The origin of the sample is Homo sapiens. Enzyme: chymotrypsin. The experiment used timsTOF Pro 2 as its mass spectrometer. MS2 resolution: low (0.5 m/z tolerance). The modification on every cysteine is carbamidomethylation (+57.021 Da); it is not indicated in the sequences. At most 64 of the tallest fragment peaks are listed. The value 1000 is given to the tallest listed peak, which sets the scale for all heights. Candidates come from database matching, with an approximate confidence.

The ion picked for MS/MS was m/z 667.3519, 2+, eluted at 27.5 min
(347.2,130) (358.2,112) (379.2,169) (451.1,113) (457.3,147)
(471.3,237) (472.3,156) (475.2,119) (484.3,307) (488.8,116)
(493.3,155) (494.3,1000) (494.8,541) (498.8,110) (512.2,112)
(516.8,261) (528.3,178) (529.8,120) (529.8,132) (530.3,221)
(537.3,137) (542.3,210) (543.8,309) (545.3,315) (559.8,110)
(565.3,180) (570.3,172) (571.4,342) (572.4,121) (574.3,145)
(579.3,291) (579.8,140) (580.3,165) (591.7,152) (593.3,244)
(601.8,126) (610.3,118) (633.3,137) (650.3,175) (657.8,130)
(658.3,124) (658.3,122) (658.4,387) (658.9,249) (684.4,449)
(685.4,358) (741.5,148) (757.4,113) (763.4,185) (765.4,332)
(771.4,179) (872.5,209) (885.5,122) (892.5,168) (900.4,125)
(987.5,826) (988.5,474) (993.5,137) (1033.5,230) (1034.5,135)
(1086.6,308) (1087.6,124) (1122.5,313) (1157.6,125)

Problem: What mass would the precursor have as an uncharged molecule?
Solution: 1332.689 Da. Working: subtract the proton mass 1.00728 from the m/z, then multiply by 2.

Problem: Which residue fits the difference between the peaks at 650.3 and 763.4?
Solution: The distance between the peaks is 113.1, which fits the residue mass of leucine or isoleucine (L/I), 113.1.

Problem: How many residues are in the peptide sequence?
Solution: Residues: 13.

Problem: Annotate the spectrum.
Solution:
347.2 → y4
472.3 → b4
494.3 → b9++
571.4 → b5
572.4 → b5 13C
593.3 → y6
650.3 → y7
658.4 → parent-H2O++
684.4 → b6
741.5 → b7
763.4 → y8
872.5 → b8
987.5 → b9
988.5 → b9 13C
1086.6 → b10
1087.6 → b10 13C
1157.6 → b11

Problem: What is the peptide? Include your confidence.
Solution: TEKIVIGMDVAAS
Confidence: high, 99%

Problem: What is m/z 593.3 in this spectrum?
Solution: The peak at m/z 593.3 belongs to y6, i.e. the last 6 residues (MDVAAS), charge 1+.

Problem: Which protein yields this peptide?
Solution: Gamma-enolase (ENO2, P09104), residues 237 to 249.

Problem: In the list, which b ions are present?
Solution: b4, b5, b6, b7, b8, b9, b10 and b11.